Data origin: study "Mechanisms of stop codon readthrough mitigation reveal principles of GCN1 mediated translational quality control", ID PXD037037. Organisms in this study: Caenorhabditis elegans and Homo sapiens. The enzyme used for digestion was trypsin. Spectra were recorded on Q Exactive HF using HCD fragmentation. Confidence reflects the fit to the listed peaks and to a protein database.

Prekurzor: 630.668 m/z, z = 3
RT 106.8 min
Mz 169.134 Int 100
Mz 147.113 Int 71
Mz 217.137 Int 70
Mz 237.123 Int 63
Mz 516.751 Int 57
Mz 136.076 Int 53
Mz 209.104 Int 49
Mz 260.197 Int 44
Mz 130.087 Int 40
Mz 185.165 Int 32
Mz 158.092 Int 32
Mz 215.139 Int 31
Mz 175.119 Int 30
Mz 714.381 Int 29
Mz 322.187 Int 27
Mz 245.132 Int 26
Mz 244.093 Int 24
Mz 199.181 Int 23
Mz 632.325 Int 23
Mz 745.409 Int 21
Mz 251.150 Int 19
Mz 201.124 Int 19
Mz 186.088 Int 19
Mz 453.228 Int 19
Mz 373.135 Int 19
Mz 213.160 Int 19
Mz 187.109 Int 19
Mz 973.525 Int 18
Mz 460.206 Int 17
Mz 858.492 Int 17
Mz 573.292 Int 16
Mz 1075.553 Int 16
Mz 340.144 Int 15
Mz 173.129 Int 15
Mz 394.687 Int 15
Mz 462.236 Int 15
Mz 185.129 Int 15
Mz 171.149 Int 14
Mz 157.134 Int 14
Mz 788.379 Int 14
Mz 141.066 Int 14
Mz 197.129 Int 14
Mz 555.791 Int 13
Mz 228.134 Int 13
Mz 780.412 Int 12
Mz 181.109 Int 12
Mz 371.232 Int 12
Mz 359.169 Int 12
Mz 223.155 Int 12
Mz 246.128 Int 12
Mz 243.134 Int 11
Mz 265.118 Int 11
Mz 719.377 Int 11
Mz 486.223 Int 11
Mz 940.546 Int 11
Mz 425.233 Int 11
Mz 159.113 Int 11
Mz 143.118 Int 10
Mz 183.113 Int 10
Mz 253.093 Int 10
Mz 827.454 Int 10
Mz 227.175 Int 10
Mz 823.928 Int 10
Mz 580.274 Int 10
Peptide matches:
1. LMAHLVDHDLINEELK [near certain, 99%]
Formula: C83H136N22O26S | Bonds covered: 9 of 15 | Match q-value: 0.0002 | Protein match: 26S proteasome non-ATPase regulatory subunit 5 (CELE_F35G12.12, Q20058) | Protein positions: 141-156 | Neutral mass: 1888.982 Da
Annotated peaks:
Mz 169.134 Int 100 none
Mz 147.113 Int 71 y1
Mz 217.137 Int 70 a2
Mz 237.123 Int 63 none
Mz 516.751 Int 57 b9^2
Mz 136.076 Int 53 none
Mz 209.104 Int 49 none
Mz 260.197 Int 44 y2
Mz 130.087 Int 40 y1-NH3
Mz 185.165 Int 32 none
Mz 158.092 Int 32 none
Mz 215.139 Int 31 none
Mz 175.119 Int 30 none
Mz 714.381 Int 29 none
Mz 322.187 Int 27 AHL internal
Mz 245.132 Int 26 b2
Mz 244.093 Int 24 none
Mz 199.181 Int 23 none
Mz 632.325 Int 23 y5
Mz 745.409 Int 21 y6
Mz 251.150 Int 19 none
Mz 201.124 Int 19 none
Mz 186.088 Int 19 none
Mz 453.228 Int 19 b4
Mz 373.135 Int 19 NEE internal
Mz 213.160 Int 19 none
Mz 187.109 Int 19 none
Mz 973.525 Int 18 y8
Mz 460.206 Int 17 none
Mz 858.492 Int 17 y7
Mz 573.292 Int 16 b10^2
Mz 1075.553 Int 16 none
Mz 340.144 Int 15 MAH internal
Mz 173.129 Int 15 none
Mz 394.687 Int 15 none
Mz 462.236 Int 15 none
Mz 185.129 Int 15 none
Mz 171.149 Int 14 none
Mz 157.134 Int 14 none
Mz 788.379 Int 14 none
Mz 141.066 Int 14 none
Mz 197.129 Int 14 none
Mz 555.791 Int 13 y9^2
Mz 228.134 Int 13 none
Mz 780.412 Int 12 b7
Mz 181.109 Int 12 none
Mz 371.232 Int 12 y3-H2O
Mz 359.169 Int 12 none
Mz 223.155 Int 12 none
Mz 246.128 Int 12 none
Mz 243.134 Int 11 none
Mz 265.118 Int 11 none
Mz 719.377 Int 11 y12^2
Mz 486.223 Int 11 INEE internal
Mz 940.546 Int 11 none
Mz 425.233 Int 11 a4
Mz 159.113 Int 11 none
Mz 143.118 Int 10 none
Mz 183.113 Int 10 none
Mz 253.093 Int 10 none
Mz 827.454 Int 10 none
Mz 227.175 Int 10 none
Mz 823.928 Int 10 none
Mz 580.274 Int 10 none